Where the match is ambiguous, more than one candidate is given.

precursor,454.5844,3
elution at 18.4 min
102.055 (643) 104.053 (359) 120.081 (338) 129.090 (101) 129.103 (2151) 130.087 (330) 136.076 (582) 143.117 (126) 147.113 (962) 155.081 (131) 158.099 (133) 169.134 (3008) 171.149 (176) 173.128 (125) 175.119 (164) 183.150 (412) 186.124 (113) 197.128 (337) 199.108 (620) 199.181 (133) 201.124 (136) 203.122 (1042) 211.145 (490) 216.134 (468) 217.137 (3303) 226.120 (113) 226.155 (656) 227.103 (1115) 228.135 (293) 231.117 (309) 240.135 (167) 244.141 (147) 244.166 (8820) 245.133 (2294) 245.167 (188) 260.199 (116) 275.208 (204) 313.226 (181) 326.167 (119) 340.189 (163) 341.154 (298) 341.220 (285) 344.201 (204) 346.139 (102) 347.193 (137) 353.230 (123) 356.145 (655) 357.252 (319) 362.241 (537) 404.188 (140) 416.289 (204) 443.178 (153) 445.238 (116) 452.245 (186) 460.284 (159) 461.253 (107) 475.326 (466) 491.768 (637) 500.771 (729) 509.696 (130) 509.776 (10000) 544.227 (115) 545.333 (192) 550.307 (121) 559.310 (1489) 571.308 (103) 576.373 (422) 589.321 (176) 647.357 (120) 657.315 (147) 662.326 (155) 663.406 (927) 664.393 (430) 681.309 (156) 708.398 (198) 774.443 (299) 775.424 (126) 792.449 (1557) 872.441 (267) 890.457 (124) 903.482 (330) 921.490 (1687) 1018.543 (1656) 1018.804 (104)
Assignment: LMVPEESTLSKK (confidence 0.99)
Modified residues: none
Elemental formula: C59H104N14O20S
Calculated mass: 1360.7272 Da
Error: +3.1 ppm
Matched intensity: 68%
Bond coverage: 10 of 11
From protein: tRNA (guanine(26)-N(2))-dimethyltransferase (trm1, P0CW65)
Residues: 11-22
Species: Methanococcus maripaludis
Assignments: {"imm E": 102.055, "imm M": 104.053, "y1-H2O": 129.103, "y1-NH3": 130.087, "y1": 147.113, "VP-CO internal": 169.134, "LS-CO internal": 173.128, "VP internal": 197.128, "PE-CO internal": 199.108, "LS internal": 201.124, "MV-CO internal": 203.122, "SK internal": 216.134, "a2": 217.137, "PE internal": 227.103, "MV internal": 231.117, "b2": 245.133, "y2": 275.208, "y9^3": 340.189, "b3": 344.201, "PEE internal": 356.145, "y3": 362.241, "PEES internal": 443.178, "y8-H2O^2": 452.245, "y8^2": 461.253, "y4": 475.326, "y9-H2O^2": 500.771, "y9^2": 509.776, "PEEST internal": 544.227, "y10-H2O^2": 550.307, "y10^2": 559.310, "y5": 576.373, "PEESTL internal": 657.315, "y6": 663.406, "y7-H2O": 774.443, "y7-NH3": 775.424, "y7": 792.449, "y8-H2O": 903.482, "y8": 921.490, "y9": 1018.543}

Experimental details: Organisms in this study: Nitratidesulfovibrio vulgaris str. Hildenborough and Methanococcus maripaludis S2. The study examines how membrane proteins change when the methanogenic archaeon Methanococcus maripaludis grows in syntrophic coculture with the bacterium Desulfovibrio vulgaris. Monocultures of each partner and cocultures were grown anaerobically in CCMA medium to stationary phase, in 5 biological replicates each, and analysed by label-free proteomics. Sample details: treatment: monoculture; material: whole cells; medium: CCMA medium, anaerobic, 37 °C; time: stationary phase. Digestion: trypsin. For these measurements the instrument was Orbitrap Exploris 480 and fragmentation was done by HCD.